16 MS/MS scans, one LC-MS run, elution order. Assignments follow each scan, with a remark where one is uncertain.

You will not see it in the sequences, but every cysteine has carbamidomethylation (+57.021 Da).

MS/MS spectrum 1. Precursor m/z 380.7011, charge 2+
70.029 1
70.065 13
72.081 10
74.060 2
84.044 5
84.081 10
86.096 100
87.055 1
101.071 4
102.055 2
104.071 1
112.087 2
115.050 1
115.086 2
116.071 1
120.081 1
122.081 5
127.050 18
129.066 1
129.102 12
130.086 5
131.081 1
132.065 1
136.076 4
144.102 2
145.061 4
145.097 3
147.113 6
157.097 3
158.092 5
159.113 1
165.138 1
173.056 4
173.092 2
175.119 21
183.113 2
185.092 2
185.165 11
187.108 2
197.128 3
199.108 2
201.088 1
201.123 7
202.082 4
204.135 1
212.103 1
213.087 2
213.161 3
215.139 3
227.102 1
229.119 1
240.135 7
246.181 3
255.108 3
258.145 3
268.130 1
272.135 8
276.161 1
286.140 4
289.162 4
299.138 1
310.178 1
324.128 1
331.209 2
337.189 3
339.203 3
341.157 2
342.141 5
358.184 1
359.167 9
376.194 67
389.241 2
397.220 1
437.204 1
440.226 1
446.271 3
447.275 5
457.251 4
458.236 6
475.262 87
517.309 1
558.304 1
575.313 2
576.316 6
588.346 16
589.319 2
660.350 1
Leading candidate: GDIVSNR [85%]; something unlisted [15%]
Modifications: none
Monoisotopic mass: 759.3875 Da
Mass error: +0.2 ppm
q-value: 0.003
Order not fixed by the main ion series: G1-D2
Explained peaks: y(1) 175.12; y(2) 289.16; y(3) 376.19; y(4) 475.26; y(5) 588.35; b(2) 173.06; b(3) 286.14; y(1)-NH3 158.09; y(2)-NH3 272.14; y(3)-H2O 358.18; y(3)-NH3 359.17; y(4)-H2O 457.25; y(4)-NH3 458.24; b(3)-H2O 268.13; a(2) 145.06; a(3) 258.15; int. VS-CO 159.11; int. IV-CO 185.17; int. VS 187.11; int. DI-CO 201.12; int. SN 202.08; int. IV 213.16; int. DI 229.12; imm V 72.08; imm L/I 86.10; imm N 87.06; imm R-NH3 112.09

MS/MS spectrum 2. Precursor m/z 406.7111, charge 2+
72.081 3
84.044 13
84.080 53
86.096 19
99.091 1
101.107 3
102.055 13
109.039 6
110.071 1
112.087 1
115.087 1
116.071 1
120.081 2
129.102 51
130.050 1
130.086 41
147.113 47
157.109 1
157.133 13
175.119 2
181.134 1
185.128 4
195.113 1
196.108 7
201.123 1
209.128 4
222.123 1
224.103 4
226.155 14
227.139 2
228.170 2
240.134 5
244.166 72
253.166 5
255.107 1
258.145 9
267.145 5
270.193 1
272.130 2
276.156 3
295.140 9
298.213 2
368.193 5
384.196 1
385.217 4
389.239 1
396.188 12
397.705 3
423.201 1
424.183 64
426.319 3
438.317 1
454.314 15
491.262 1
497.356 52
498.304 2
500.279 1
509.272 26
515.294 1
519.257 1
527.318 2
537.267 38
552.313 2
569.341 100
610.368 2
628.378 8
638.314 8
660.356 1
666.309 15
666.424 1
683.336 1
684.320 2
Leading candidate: no confident match
A peptide near this m/z would explain some peaks: ALLRDPK, 2+, precursor 406.75. Ions: y(1) 147.11; b(2) 185.13; y(2) 244.17; b(3) 298.21; b(4) 454.31; y(4) 515.29; b(5) 569.34; y(5) 628.38

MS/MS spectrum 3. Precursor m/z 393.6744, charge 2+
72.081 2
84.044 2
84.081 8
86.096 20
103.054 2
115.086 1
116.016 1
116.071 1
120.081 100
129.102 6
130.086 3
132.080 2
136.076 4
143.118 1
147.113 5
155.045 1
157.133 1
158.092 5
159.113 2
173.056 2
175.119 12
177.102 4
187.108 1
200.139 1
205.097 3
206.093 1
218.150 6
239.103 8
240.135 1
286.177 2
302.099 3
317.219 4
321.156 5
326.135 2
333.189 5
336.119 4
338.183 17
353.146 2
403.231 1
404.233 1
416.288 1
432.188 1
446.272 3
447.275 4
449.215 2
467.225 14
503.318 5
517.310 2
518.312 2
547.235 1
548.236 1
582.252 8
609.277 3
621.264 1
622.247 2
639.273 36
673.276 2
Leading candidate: unassigned

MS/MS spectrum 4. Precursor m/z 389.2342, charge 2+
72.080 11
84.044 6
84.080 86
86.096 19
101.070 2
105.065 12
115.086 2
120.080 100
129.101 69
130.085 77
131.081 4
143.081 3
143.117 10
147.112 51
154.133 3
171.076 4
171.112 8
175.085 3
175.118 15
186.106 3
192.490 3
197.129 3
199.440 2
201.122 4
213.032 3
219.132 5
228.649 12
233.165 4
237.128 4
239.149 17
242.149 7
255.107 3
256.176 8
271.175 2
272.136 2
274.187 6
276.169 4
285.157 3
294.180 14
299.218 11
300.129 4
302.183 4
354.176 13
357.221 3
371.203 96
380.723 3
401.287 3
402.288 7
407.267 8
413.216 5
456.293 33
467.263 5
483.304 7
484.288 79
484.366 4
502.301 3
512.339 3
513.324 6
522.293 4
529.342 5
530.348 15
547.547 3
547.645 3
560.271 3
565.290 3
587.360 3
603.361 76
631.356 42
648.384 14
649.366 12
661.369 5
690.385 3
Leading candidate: no peptide assigned

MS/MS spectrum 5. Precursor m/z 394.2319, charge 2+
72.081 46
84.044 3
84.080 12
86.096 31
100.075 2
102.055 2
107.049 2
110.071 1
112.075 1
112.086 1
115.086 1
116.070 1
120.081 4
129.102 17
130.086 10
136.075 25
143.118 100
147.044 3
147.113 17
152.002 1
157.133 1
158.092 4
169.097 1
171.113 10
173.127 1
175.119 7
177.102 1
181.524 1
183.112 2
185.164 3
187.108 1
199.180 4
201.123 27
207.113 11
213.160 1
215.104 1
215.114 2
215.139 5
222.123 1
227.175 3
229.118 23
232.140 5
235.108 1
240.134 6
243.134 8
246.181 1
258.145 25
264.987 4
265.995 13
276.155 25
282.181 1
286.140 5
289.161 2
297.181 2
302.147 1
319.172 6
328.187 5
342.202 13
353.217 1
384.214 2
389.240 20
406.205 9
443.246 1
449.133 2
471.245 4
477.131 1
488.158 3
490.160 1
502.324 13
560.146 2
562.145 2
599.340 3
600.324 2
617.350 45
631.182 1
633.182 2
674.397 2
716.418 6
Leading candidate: AVDLLEK [95%]
Modifications: none
Monoisotopic mass: 786.4487 Da
Mass error: +0.7 ppm
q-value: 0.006
Order not fixed by the main ion series: none
Explained peaks: y(1) 147.11; y(2) 276.16; y(3) 389.24; y(4) 502.32; y(5) 617.35; y(6) 716.42; b(2) 171.11; b(3) 286.14; y(1)-H2O 129.10; y(1)-NH3 130.09; y(5)-H2O 599.34; y(5)-NH3 600.32; a(2) 143.12; a(3) 258.15; int. VD-CO 187.11; int. LL-CO 199.18; int. DL-CO 201.12; int. VD 215.10; int. LE-CO 215.14; int. LL 227.18; int. DL 229.12; int. LE 243.13; int. VDL 328.19; int. DLL 342.20; int. DLLE 471.25; imm V 72.08; imm E-H2O 84.04; imm K-NH3 84.08; imm L/I 86.10; imm E 102.06

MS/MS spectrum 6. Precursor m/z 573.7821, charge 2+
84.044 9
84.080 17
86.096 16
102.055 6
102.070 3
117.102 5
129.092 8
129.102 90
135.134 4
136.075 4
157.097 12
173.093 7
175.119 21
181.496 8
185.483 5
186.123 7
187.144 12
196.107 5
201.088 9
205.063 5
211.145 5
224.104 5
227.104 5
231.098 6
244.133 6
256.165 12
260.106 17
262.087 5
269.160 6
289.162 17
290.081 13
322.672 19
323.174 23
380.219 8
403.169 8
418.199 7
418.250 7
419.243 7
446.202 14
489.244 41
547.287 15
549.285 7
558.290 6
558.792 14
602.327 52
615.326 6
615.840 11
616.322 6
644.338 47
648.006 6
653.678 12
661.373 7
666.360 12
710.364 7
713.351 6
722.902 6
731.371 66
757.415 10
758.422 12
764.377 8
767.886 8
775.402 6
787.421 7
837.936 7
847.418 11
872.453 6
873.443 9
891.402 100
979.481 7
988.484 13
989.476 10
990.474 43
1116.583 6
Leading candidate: unidentified

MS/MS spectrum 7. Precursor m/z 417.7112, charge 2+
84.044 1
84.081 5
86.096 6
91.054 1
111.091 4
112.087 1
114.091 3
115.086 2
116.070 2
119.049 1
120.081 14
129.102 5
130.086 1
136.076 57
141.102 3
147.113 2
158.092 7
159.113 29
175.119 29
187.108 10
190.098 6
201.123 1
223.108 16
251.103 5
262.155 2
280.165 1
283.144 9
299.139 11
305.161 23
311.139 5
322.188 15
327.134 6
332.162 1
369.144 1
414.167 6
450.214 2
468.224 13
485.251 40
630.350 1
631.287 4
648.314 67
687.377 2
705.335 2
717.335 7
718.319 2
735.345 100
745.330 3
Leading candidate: VTCEGIR [25%]; VSLGCGNK [20%]; something unlisted [55%]
Explained peaks (best match): y(1) 175.12; y(6) 735.35; b(2) 201.12; y(1)-NH3 158.09; y(6)-H2O 717.34; y(6)-NH3 718.32; imm E-H2O 84.04; imm L/I 86.10; imm R-NH3 112.09

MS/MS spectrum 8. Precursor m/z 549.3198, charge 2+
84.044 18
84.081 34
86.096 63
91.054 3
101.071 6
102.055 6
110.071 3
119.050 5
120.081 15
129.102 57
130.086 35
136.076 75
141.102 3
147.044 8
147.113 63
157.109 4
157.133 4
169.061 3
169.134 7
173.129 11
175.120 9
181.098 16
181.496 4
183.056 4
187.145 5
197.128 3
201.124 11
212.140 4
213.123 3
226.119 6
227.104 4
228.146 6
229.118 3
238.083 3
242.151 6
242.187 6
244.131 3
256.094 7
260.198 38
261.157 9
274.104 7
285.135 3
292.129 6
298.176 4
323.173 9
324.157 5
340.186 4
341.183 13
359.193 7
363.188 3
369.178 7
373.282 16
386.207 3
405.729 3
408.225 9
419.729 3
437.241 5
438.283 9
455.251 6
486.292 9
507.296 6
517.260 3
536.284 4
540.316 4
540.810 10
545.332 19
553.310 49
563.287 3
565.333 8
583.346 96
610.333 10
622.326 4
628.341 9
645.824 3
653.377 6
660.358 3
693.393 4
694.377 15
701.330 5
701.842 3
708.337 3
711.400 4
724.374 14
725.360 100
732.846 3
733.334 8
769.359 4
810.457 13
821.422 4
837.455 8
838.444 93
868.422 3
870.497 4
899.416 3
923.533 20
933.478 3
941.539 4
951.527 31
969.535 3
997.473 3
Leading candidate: not identified
A peptide near this m/z would explain some peaks: RAPIDGNLLK, 2+, precursor 548.83. Ions: y(1) 147.11; b(2) 228.15; y(2) 260.20; y(3) 373.28; b(4) 438.28; b(5) 553.31; b(6) 610.33; b(7) 724.37; b(8) 837.46

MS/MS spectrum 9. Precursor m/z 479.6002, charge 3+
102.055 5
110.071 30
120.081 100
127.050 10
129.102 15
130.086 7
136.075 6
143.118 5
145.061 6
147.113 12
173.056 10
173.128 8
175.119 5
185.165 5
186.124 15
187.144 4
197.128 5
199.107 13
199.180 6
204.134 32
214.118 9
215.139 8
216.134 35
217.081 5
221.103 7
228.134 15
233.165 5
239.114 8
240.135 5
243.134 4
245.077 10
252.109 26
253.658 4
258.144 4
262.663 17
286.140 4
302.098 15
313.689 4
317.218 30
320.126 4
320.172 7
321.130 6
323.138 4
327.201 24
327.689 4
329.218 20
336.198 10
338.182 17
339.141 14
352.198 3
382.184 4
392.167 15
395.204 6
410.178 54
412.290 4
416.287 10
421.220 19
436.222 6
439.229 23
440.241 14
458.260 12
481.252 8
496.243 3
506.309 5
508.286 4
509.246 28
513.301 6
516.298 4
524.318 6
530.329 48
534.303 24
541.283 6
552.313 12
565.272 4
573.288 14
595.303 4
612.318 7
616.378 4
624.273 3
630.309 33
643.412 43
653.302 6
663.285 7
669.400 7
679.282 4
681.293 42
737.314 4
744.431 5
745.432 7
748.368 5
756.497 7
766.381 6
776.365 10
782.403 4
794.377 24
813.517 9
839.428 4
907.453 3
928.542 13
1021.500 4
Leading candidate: no reliable match

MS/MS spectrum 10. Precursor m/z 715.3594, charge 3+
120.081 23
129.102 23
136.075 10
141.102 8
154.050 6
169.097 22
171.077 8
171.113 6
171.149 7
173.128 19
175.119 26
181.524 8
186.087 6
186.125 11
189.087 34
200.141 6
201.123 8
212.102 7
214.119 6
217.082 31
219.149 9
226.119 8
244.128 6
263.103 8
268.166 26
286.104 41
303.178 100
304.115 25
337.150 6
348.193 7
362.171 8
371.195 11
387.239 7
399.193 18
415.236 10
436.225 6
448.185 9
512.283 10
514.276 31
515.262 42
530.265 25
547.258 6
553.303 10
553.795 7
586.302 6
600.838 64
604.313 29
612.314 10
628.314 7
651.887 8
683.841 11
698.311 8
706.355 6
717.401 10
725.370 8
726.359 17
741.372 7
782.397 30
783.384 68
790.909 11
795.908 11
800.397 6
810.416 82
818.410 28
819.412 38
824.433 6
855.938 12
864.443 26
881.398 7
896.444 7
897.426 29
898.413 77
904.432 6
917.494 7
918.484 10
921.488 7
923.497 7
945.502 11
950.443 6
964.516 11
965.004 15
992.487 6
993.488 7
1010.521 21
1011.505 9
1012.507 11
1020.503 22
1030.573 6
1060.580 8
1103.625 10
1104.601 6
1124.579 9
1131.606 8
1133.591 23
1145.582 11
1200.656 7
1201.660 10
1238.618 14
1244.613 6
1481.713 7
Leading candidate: not identified

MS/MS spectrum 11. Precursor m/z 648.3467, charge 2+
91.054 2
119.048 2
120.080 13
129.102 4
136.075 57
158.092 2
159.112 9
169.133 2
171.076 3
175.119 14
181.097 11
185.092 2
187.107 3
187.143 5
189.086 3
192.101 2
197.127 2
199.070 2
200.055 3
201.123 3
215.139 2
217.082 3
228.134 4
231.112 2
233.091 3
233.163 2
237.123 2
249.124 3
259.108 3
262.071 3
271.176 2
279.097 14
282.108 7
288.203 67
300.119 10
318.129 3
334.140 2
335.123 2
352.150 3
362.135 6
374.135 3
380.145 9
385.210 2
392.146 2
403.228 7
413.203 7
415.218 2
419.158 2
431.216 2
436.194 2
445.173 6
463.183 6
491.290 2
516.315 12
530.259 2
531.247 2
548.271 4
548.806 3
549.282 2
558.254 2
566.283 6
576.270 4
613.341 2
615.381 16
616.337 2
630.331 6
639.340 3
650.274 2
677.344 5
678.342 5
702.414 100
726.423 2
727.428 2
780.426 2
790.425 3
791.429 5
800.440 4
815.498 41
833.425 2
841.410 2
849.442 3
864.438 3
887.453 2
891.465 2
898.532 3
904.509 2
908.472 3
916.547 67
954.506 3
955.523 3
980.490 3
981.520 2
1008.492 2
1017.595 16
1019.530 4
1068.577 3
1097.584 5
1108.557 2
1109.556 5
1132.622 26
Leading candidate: no confident match

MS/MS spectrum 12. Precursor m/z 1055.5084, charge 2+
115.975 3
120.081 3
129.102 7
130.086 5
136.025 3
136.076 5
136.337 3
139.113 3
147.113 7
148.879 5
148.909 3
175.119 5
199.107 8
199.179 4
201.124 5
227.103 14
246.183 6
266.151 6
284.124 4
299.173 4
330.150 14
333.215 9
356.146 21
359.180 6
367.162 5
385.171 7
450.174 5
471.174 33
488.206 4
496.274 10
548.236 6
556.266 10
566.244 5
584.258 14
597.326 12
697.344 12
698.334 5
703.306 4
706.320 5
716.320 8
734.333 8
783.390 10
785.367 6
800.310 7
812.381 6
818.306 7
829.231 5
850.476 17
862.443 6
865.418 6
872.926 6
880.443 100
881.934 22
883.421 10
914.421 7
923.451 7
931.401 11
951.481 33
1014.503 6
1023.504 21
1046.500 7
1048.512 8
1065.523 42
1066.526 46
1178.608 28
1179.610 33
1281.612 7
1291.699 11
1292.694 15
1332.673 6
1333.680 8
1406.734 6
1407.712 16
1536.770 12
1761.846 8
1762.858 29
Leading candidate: no peptide assigned
A peptide near this m/z would explain some peaks: ISM[Oxidation]PEEDLLNAPGETYSVK, 2+, precursor 1055.01. Ions: y(1) 147.11; b(2) 201.12; y(2) 246.18; y(3) 333.22; y(4) 496.27; y(5) 597.33; y(7) 783.39; y(8) 880.44; y(9) 951.48; y(10) 1065.52; y(11) 1178.61; y(16) 1761.85

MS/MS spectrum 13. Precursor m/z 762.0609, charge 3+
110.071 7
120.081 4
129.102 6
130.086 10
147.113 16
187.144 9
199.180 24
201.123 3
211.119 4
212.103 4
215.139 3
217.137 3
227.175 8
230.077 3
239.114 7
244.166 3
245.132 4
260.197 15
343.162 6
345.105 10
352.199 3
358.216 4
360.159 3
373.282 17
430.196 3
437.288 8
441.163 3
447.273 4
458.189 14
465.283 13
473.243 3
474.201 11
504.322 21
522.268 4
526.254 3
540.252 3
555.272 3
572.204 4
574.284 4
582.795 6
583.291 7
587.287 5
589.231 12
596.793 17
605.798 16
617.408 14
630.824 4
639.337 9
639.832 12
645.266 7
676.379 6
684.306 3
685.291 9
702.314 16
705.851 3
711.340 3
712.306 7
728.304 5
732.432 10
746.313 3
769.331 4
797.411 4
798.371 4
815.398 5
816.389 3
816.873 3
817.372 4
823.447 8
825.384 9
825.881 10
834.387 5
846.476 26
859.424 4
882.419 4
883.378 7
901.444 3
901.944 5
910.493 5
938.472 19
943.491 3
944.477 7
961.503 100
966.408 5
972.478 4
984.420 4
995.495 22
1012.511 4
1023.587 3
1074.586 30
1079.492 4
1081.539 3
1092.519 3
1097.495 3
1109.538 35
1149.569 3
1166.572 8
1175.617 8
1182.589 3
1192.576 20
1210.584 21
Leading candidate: no peptide assigned
A peptide near this m/z would explain some peaks: IITHPNFNGNTLDNDIMLIK, 3+, precursor 761.73. Ions: y(1) 147.11; b(2) 227.18; y(2) 260.20; y(3) 373.28; b(4) 465.28; y(4) 504.32; y(5) 617.41; b(6) 676.38; y(6) 732.43; b(7) 823.45; y(7) 846.48; y(8) 961.50; y(9) 1074.59

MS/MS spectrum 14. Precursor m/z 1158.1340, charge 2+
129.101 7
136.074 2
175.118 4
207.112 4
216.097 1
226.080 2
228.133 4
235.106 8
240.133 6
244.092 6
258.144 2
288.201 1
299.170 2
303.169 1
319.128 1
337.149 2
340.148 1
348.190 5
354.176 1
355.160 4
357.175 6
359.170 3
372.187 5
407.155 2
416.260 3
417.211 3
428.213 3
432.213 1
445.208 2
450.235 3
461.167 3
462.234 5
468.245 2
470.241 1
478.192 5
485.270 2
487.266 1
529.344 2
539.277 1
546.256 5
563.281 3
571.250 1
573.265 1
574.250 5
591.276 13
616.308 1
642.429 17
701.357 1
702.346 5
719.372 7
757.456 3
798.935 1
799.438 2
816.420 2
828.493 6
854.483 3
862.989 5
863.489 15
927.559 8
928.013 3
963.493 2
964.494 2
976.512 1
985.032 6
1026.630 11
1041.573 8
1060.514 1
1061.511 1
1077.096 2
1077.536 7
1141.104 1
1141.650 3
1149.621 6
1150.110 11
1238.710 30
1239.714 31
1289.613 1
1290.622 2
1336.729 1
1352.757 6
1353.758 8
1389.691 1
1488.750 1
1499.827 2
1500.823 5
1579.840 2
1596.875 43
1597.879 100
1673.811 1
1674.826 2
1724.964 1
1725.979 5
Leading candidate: none found
A peptide near this m/z would explain some peaks: YALNEKPFNPDVVADLIQLR, 2+, precursor 1158.12. Ions: y(1) 175.12; b(2) 235.11; y(2) 288.20; b(3) 348.19; y(3) 416.26; b(4) 462.23; y(4) 529.34; b(5) 591.28; y(5) 642.43; b(6) 719.37; y(6) 757.46; b(7) 816.42; y(7) 828.49; y(8) 927.56; b(8) 963.49; y(9) 1026.63; b(9) 1077.54; y(11) 1238.71; b(11) 1289.61; y(12) 1352.76; y(13) 1499.83; y(14) 1596.88; b(15) 1673.81; y(15) 1724.96

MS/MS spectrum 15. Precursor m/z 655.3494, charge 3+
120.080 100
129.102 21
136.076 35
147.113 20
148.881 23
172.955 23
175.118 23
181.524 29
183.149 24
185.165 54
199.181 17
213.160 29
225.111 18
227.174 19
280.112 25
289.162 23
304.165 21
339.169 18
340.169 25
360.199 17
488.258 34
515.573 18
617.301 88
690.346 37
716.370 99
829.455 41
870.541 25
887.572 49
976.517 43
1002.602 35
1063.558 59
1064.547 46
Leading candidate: unassigned
A peptide near this m/z would explain some peaks: LVYEANPLSFIVEQAGGR, 3+, precursor 655.02. Ions: y(1) 175.12; b(2) 213.16; y(3) 289.16; y(4) 360.20; y(5) 488.26; y(6) 617.30; b(6) 690.35; y(7) 716.37; y(8) 829.46; y(9) 976.52; y(10) 1063.56

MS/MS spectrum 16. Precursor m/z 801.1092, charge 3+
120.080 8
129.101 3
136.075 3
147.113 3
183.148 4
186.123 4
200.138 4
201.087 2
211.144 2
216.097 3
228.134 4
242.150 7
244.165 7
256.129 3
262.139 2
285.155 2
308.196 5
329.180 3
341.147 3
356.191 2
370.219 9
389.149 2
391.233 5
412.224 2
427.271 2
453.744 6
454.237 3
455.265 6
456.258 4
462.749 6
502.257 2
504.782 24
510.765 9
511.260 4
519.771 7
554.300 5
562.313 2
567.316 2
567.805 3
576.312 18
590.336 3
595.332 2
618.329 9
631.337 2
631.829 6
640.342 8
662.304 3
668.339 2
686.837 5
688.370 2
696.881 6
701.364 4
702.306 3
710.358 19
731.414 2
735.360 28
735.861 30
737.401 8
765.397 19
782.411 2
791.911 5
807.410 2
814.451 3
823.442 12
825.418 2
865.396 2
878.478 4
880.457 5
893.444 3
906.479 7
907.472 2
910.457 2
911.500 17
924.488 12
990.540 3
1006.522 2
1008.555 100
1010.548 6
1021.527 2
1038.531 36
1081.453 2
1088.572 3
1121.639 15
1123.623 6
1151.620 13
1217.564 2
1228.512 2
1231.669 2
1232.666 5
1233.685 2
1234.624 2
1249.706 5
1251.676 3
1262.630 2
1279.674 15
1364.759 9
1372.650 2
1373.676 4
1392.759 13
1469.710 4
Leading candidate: none found
A peptide near this m/z would explain some peaks: NVRPGADLTNLQLPPLFYFPK, 3+, precursor 800.77. Ions: y(1) 147.11; y(2) 244.17; b(3) 370.22; y(3) 391.23; y(4) 554.30; b(6) 595.33; y(5) 701.36; b(7) 710.36; y(6) 814.45; b(8) 823.44; y(7) 911.50; b(9) 924.49; y(8) 1008.56; b(10) 1038.53; y(9) 1121.64; b(11) 1151.62; y(10) 1249.71; b(12) 1279.67; b(13) 1392.76

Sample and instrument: The sample is from Lathyrus oleraceus. The sample: material: chloroplast membrane fraction; extract: sucrose gradient membrane fraction, in-gel tryptic digest. Peptides were produced with trypsin as the protease. Run on Orbitrap Eclipse.